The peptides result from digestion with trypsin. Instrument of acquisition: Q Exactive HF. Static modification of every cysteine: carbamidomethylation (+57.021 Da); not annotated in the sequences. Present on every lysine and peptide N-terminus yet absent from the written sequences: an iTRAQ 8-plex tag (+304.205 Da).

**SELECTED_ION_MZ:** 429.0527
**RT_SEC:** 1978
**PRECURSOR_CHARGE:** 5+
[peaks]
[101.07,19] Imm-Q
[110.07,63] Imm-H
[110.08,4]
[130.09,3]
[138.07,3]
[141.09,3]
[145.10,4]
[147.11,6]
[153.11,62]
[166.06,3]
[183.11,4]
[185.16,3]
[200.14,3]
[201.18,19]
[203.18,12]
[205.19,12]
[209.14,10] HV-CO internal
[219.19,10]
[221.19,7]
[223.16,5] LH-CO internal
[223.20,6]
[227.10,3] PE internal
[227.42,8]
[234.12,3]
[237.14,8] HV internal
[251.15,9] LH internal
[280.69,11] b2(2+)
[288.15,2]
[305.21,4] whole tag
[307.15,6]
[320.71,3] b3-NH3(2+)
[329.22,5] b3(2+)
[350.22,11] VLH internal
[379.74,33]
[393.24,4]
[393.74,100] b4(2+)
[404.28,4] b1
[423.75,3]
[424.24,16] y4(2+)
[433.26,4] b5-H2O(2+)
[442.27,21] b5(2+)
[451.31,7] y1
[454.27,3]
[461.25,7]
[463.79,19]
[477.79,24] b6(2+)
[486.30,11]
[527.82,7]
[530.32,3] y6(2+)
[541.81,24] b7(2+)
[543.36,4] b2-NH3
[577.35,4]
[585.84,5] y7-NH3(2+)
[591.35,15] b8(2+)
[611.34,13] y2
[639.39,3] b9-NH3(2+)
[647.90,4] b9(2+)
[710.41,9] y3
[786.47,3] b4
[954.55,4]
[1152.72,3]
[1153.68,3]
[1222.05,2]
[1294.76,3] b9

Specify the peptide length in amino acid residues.
13 amino acid residues.

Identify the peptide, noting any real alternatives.
VRPEPAQVLHVCK (prob. 99%)

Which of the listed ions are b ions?
b1, b2, b3, b4, b5, b6, b7, b8 and b9.

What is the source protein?
Nesprin-2 (SYNE2, A0A452F2C5), residues 4225 to 4237; the same sequence is also encoded elsewhere (other genes: 1).